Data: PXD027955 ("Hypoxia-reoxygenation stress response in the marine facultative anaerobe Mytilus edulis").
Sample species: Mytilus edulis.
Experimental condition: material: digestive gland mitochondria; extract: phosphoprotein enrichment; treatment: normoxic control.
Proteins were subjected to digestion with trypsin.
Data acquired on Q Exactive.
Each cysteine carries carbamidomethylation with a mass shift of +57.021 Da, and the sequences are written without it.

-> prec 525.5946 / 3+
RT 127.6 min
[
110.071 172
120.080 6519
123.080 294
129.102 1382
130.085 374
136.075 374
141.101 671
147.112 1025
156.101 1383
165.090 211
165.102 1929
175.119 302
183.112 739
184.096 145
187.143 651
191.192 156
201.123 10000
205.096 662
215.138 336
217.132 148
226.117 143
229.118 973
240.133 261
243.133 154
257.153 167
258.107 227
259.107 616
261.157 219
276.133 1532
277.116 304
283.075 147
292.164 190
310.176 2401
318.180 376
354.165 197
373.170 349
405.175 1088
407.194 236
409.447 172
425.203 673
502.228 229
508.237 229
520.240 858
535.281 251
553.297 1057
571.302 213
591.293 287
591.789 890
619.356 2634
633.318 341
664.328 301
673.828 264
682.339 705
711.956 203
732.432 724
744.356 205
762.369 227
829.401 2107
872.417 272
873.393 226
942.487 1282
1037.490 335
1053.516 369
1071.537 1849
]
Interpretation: DIFQEIFEKDYK
Conf.: 99%
Competing matches: n/a
PTMs: none
Elemental formula: C74H107N15O23
Calculated mass: 1573.7664 Da
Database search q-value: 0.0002
From protein: Isocitrate dehydrogenase [NADP] (MEDL_67662, A0A8S3VHW6)
Residues: 262-273
Taxon: Mytilus edulis
Peak annotations: y(1) = 147.112 | y(2) = 310.176 | y(3) = 425.203 | y(4) = 553.297 | y(5) = 682.339 | y(6) = 829.401 | y(7) = 942.487 | y(8) = 1071.537 | y(10) 2+ = 673.828 | b(2) = 229.118 | y(1)-H2O = 129.102 | y(1)-NH3 = 130.085 | y(2)-H2O = 292.164 | y(3)-H2O = 407.194 | y(4)-H2O = 535.281 | y(5)-H2O = 664.328 | y(8)-H2O = 1053.516 | y(9)-H2O 2+ = 591.293 | y(9)-NH3 2+ = 591.789 | a(2) = 201.123 | int. EI-CO = 215.138 | int. EI = 243.133 | int. QE = 258.107 | int. FE-H2O = 259.107 | int. IF = 261.157 | int. FQ = 276.133 | int. FE = 277.116 | int. EKD = 373.170 | int. FQE = 405.175 | int. FEKD = 520.240 | F immonium = 120.080 | Y immonium = 136.075